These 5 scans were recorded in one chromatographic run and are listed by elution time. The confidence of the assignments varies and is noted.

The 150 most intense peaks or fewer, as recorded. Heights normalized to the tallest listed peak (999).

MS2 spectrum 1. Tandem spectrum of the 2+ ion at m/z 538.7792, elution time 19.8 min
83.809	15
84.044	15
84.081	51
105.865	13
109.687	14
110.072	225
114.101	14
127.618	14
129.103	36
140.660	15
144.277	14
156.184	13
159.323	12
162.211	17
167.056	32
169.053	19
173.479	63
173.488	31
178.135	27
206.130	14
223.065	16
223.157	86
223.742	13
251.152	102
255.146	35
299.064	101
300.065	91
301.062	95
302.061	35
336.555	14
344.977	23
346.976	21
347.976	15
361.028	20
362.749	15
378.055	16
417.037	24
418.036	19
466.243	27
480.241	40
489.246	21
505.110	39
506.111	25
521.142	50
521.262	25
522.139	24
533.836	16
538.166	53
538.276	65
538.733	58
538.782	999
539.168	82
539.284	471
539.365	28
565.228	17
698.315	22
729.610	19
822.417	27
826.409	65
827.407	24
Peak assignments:
y2 +HV 255.15
y6 698.32
y7 +K 826.41
b2 +HL 251.15
b7 822.42
b8^2 +H 480.24
a2 223.16
p^2 538.78
immonium E-H2O 84.04
immonium K-NH3 84.08
immonium H 110.07
p^2 isotope 539.28
y7 isotope 827.41
Hits:
1) HLKEGEQHV | likely, 80%
2) anything else | unlikely, 20%

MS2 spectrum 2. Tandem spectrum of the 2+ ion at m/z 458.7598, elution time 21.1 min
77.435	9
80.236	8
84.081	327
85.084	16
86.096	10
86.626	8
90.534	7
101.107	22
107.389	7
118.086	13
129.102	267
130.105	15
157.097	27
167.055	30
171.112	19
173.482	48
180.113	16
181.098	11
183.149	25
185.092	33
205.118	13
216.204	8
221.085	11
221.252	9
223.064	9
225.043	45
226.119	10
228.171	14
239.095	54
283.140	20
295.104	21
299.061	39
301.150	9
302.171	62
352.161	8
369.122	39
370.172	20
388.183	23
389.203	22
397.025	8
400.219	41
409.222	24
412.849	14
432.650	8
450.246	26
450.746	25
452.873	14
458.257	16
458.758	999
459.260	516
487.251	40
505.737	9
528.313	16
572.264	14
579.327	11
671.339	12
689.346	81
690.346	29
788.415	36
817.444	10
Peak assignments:
y1 +V 118.09
y2 +S 205.12
y3 +P 302.17
y4 +S 389.20
y7 +GDK 689.35
y8 +V 788.42
b2 +KV 228.17
b4 +GD 400.22
b5 +K 528.31
y7-H2O 671.34
a1 101.11
p-NH3^2 450.25
p^2 458.76
int. GDK 301.15
int. GDKS 388.18
immonium K-NH3 84.08
immonium K-NH3 isotope 85.08
p-NH3^2 isotope 450.75
p^2 isotope 459.26
y7 isotope 690.35
Hits:
1) KVGDKSPSV | confident, 99%
Modified residues: none | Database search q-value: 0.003 | Protein: Putative coiled-coil domain-containing protein 144B (CCDC144BP, Q3MJ40) | Position in protein: 159-167 | Residues whose order the peaks leave open: G3-D4

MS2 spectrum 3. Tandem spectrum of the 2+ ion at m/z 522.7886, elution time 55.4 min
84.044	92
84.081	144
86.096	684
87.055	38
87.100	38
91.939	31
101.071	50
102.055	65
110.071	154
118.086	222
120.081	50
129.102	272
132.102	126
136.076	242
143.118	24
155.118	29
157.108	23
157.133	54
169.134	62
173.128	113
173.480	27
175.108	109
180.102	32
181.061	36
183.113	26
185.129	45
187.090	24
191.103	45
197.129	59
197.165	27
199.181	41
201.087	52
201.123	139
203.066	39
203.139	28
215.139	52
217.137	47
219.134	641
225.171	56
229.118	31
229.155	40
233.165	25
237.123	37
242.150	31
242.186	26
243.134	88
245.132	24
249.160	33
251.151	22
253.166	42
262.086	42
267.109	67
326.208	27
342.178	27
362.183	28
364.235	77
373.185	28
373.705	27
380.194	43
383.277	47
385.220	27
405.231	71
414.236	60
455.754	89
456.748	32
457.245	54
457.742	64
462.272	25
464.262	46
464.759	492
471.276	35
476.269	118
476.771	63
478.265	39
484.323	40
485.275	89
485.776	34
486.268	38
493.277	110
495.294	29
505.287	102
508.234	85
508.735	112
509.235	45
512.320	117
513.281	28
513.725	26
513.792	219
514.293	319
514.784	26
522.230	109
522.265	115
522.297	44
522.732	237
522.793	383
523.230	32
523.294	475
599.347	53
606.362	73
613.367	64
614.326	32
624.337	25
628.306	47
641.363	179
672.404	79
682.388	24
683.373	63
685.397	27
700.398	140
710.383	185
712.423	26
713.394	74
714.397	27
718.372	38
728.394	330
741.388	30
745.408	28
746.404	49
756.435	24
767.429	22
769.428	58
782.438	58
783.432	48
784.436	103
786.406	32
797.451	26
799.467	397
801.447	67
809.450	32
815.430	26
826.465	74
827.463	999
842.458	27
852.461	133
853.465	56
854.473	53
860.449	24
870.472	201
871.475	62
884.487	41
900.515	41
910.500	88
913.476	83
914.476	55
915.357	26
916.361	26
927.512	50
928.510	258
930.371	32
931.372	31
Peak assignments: none made
Hits: unassigned
A peptide near this m/z would explain some peaks: RLIEESVTV/2 at m/z 523.30, with y1 118.09, y2 219.13, b3 383.28, b4 512.32, b5 641.36, b6 728.39, b7 827.46, b8 928.51

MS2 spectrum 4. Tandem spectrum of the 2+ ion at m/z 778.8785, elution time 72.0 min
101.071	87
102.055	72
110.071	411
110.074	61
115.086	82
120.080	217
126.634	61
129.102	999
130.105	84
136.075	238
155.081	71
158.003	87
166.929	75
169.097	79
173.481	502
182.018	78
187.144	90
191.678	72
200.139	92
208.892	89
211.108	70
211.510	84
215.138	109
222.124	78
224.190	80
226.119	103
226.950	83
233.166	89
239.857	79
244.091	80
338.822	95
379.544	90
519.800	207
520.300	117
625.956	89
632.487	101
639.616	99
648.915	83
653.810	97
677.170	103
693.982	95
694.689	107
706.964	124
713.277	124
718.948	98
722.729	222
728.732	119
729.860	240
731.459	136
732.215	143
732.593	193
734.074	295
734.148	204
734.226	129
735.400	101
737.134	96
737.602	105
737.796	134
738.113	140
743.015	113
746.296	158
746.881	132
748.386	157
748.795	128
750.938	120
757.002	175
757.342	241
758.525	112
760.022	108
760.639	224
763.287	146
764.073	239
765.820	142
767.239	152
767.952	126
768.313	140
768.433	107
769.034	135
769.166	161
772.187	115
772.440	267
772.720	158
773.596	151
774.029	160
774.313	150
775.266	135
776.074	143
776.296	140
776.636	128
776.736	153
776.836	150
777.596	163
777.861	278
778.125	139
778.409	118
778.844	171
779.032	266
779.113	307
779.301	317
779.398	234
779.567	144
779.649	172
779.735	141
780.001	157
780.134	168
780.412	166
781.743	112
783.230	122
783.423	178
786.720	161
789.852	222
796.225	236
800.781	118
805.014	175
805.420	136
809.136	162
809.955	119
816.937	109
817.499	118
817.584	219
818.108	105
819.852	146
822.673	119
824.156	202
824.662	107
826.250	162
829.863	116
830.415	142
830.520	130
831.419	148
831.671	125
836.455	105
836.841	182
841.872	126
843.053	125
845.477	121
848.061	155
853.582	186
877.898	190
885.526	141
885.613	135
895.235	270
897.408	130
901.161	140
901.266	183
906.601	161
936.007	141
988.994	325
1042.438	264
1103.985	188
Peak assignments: none made
Hits: unassigned

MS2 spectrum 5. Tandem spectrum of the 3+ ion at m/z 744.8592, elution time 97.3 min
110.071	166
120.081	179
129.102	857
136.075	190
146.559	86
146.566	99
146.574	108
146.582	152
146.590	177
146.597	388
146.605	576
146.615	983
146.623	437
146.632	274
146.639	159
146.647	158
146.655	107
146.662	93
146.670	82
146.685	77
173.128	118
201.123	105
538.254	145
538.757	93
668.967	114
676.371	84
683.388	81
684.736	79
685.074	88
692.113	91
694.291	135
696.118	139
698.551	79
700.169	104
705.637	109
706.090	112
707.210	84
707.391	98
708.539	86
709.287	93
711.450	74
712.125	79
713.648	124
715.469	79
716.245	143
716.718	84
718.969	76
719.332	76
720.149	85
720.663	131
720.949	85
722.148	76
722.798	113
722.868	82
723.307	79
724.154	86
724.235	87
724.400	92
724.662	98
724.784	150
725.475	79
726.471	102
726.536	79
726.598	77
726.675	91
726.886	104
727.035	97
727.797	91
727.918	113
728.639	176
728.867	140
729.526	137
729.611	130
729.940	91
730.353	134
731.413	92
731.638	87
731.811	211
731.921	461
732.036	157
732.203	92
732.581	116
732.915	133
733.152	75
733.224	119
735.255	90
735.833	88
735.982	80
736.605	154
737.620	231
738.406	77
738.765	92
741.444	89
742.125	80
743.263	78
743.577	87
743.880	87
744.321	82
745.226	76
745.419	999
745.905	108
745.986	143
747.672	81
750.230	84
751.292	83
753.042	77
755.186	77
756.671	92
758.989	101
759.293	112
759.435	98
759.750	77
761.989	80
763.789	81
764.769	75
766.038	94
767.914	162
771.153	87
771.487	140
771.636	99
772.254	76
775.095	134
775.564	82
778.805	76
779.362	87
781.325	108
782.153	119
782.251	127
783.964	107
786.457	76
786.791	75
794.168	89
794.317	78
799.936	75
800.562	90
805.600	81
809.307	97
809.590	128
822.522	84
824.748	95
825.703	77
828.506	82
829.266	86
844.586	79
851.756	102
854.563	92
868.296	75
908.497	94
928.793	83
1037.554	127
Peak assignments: none made
Hits: unassigned

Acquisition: Species of origin: Homo sapiens. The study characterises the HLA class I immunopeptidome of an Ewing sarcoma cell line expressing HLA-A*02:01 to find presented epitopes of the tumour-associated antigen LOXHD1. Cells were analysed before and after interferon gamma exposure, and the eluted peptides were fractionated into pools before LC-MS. Conditions of this sample: run type: fraction series; strain: SK-N-MC expressing HLA-A*02:01; material: cells; health: Ewing sarcoma; treatment: interferon gamma; dose: 100 IU/mL; time: 24 h; extract: HLA class I peptides (bb7.2 immunoprecipitation); fraction: 8. Note that the peptides were measured with no protease digestion. Which instrument and fragmentation? Orbitrap Fusion and HCD.